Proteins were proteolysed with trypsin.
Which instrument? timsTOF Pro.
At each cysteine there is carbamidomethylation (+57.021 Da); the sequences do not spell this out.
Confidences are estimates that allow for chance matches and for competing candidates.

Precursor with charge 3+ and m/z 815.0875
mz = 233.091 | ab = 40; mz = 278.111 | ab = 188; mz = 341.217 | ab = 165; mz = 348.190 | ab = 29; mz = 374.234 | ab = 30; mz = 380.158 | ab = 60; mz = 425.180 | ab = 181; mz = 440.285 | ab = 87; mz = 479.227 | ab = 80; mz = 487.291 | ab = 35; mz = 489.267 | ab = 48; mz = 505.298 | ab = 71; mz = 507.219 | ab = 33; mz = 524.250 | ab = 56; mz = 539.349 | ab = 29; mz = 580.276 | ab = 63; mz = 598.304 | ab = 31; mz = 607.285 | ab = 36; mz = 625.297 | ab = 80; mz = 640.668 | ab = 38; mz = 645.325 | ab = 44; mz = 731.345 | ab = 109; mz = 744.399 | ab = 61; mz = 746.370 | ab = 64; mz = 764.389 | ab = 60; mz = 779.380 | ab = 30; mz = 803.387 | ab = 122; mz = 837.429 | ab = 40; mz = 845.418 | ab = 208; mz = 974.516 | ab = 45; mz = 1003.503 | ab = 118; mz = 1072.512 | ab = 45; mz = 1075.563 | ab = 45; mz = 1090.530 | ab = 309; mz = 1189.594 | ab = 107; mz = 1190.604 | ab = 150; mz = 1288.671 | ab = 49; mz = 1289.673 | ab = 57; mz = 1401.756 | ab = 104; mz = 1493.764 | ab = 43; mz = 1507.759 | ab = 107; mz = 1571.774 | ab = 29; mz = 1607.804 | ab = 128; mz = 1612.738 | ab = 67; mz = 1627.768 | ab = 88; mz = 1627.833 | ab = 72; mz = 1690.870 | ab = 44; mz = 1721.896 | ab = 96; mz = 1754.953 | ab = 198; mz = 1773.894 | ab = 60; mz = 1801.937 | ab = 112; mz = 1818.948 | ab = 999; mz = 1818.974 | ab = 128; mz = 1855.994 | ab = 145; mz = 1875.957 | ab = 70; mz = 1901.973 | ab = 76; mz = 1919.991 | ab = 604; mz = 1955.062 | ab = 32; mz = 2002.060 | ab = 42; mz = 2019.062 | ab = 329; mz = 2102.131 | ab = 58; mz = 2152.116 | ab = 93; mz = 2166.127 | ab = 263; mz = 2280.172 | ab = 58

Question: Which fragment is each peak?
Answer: 505.298 -> y4, 974.516 -> y8, 1075.563 -> y9, 1507.759 -> y13, 1721.896 -> y15, 1818.948 -> y16, 1919.991 -> y17, 2019.062 -> y18, 2166.127 -> y19, 2280.172 -> y20, 278.111 -> b2, 425.180 -> b3, 524.250 -> b4, 625.297 -> b5, 487.291 -> y4-H2O, 731.345 -> y6-H2O, 1754.953 -> y16-CH4SO, 1801.937 -> y16-NH3, 1855.994 -> y17-CH4SO, 1901.973 -> y17-H2O, 1955.062 -> y18-CH4SO, 2002.060 -> y18-NH3, 2102.131 -> y19-CH4SO, 507.219 -> b4-NH3, 607.285 -> b5-H2O, 348.190 -> int FVT, 645.325 -> int PLTSM(ox)V

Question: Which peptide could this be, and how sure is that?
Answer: YNFVTPLTSM(ox)VVTKPEDETKK (very strong)
Apparently also in the isolation window: VQIVVSSIAENDNLK (2+), giving 341.217 -> b3, 440.285 -> b4, 489.267 -> y4, 803.387 -> y7, 1003.503 -> y9, 1090.530 -> y10, 1288.671 -> y12, 1401.756 -> y13